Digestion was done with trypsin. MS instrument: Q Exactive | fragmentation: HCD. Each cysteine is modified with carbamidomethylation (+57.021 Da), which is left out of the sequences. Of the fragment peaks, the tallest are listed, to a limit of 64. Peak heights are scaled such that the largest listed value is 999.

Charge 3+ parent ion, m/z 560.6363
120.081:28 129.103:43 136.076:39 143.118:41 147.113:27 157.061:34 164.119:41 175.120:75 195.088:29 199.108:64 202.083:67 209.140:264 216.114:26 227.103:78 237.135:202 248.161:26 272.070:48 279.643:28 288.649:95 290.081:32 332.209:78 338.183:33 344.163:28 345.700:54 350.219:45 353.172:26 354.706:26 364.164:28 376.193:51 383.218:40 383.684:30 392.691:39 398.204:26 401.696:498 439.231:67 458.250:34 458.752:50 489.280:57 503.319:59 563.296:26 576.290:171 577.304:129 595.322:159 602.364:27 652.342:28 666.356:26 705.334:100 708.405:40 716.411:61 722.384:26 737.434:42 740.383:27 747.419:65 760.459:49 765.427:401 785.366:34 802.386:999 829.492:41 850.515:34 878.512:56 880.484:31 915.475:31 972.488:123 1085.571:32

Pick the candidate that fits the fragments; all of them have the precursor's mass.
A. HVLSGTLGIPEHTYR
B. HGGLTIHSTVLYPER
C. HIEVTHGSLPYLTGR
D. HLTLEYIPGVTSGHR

A, that is, HVLSGTLGIPEHTYR.

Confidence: 99%
Explained peaks: 136.076 is immonium Y, 175.120 is y1, 199.108 is PE-CO internal, 209.140 is a2, 227.103 is PE internal, 237.135 is b2, 279.643 is y4-H2O 2+, 288.649 is y4 2+, 332.209 is b3-H2O, 338.183 is y2, 344.163 is y5-H2O 2+, 345.700 is b7-H2O 2+, 350.219 is b3, 353.172 is y5 2+, 354.706 is b7 2+, 364.164 is PEH internal, 383.218 is b8 2+, 392.691 is y6-H2O 2+, 401.696 is y6 2+, 439.231 is y3, 576.290 is y4, 595.322 is b6, 705.334 is y5, 708.405 is b7, 722.384 is y13 2+, 737.434 is a8, 747.419 is b8-H2O, 765.427 is b8, 785.366 is y6-NH3, 802.386 is y6, 850.515 is a9, 878.512 is b9, 915.475 is y7, 972.488 is y8, 1085.571 is y9